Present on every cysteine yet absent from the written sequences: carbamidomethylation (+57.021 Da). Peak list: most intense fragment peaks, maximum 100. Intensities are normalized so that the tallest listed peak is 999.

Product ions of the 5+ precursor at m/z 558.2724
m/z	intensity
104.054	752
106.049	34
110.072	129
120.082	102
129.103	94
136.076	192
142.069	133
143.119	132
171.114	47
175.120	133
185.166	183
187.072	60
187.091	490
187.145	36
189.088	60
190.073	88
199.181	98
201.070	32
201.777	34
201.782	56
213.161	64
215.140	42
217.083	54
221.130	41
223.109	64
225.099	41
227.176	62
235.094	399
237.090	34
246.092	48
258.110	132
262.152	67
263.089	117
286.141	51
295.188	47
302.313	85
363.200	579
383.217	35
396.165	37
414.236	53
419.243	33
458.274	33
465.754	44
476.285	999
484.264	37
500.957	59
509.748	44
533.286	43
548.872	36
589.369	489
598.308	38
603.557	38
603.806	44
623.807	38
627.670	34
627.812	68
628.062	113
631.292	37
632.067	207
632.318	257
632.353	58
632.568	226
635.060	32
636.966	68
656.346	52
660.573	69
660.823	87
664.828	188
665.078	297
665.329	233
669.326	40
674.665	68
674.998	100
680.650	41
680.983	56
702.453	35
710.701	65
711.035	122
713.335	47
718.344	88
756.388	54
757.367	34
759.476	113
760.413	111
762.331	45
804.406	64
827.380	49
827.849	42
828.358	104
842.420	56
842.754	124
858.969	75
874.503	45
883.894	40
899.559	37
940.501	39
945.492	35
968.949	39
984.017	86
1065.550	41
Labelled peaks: 175.12 y1; 262.15 y2; 363.20 y3; 476.29 y4; 589.37 y5; 295.19 y5 2+; 702.45 y6; 759.48 y7; 874.50 y8; 500.96 y13 3+; 858.97 y15 2+; 940.50 y16 2+; 984.02 y17 2+; 656.35 y17 3+; 1065.55 y18 2+; 710.70 y18 3+; 756.39 y19 3+; 804.41 y21 3+; 842.42 y22 3+; 263.09 b2; 458.27 y4-H2O; 235.09 a2; 143.12 internal GL-CO; 171.11 internal GL; 187.15 internal LT-CO; 189.09 internal TS; 199.18 internal LI-CO; 215.14 internal LT; 217.08 internal SE; 225.10 internal SH; 227.18 internal LI; 246.09 internal MN; 286.14 internal DGL; 396.17 internal NGSH; 414.24 internal KDGL; 104.05 M immonium; 110.07 H immonium; 136.08 Y immonium; 711.04 y18 3+ M+1; 842.75 y22 3+ M+1
Potential peptides:
1) MMNGSHYSYSENRVEKDGLILTSR, secure
Mass error: +5.0 ppm
Bonds covered: 16 of 23
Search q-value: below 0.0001
Protein match: Parkinson disease protein 7 homolog (PARK7, Q5E946)
Residues: 133-156
Species: Bos taurus

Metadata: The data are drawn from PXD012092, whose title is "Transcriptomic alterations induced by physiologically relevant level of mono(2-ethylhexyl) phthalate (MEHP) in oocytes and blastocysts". Species sampled: Bos taurus. Experimental condition: material: in vitro matured oocytes (pool of 200). Digestion protease: trypsin. Data were collected on Q Exactive.